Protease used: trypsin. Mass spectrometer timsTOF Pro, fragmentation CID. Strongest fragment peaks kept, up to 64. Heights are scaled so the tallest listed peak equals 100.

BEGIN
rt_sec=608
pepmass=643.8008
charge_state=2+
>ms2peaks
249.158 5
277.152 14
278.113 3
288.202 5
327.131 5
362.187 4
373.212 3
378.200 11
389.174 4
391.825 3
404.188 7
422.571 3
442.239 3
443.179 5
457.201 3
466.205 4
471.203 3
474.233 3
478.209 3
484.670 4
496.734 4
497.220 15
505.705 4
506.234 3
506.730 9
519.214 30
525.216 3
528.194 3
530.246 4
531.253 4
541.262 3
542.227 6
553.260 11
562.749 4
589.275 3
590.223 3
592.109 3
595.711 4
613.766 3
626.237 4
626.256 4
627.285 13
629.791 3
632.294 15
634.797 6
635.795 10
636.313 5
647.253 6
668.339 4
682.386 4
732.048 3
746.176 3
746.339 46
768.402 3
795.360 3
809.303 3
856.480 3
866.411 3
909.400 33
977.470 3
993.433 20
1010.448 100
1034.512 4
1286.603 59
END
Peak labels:
- y4, 404.188
- y5 +D, 519.214
- y6 +L, 632.294
- y7 +N, 746.339
- y8 +Y, 909.400
- y9 +T, 1010.448
- b2 +YL, 277.152
- b3 +T, 378.200
- b4 +Y, 541.262
- y9-17^2, 497.220
- y10-18^2, 553.260
- a2, 249.158
- parent-18^2, 634.797
- int YN, 278.113
Plausible peptides:
1. YLTYNLDGGDR [very strong, 99%]
PTMs: none | Calculated mass: 1285.5939 Da | Share of listed intensity explained: 52% | Bond coverage: 6 of 10 | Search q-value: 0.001 | Order not fixed by the main ion series: Y1-L2, G8-R11